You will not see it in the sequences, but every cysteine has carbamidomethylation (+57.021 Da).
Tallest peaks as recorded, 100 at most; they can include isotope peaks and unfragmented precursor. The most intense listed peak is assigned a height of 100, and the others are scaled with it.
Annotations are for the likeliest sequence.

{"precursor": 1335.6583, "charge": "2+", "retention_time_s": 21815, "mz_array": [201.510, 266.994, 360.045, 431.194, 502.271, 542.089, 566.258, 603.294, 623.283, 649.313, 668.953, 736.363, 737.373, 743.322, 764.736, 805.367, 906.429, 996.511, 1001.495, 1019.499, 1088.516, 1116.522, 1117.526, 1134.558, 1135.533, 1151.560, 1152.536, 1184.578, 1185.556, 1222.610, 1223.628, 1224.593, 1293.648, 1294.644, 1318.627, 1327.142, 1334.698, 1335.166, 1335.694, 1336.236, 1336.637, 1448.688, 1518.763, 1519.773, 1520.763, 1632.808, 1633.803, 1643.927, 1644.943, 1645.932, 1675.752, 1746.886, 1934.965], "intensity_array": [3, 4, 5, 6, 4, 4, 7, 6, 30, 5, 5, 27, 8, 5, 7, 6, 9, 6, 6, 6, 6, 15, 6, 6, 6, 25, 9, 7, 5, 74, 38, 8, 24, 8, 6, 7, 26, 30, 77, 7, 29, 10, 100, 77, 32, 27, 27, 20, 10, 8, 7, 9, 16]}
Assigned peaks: y5 at 566.258; y6 +G at 623.283; y9 +FIL at 996.511; y11 +PE at 1222.610; y12 +A at 1293.648; y14 +PQ at 1518.763; y16 +LN(deam) at 1746.886; b6 at 649.313; b7 +S at 736.363; b11 at 1152.536; b14 +PQA at 1448.688; b18 at 1934.965; y22-NH3^2 at 1184.578; b4-H2O at 431.194; b8-H2O at 805.367; b9-H2O at 906.429; b10-H2O at 1019.499; b11-NH3 at 1135.533; prec-NH3^2 at 1327.142; b7 13C at 737.373; y12 13C at 1294.644; y14 13C at 1519.773; y14 13C2 at 1520.763
Top candidate: TPSYSISSTLN(deam)PQAPEFILGCTASK
Posterior probability: 75%
Competing matches: TPSYSISSTLNPQAPEFILGCTASK at M+1 - 15%
The 1 Da shift has two readings: isotope or deamidation.
Protein: Ubiquitin carboxyl-terminal hydrolase 10 (USP10, Q14694)
Residues: 74-98
Precursor neutral mass: 2669.302 Da

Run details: Organism: Homo sapiens. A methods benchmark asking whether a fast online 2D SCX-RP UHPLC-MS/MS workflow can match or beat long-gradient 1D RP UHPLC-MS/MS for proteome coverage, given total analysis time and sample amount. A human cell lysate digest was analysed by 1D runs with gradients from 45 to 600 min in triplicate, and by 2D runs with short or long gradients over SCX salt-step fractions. Sample details: material: cell lysate tryptic digest; method: 1D RP UHPLC-MS/MS, 600 min gradient. Enzymatic digestion was performed using trypsin. Fragmented using HCD.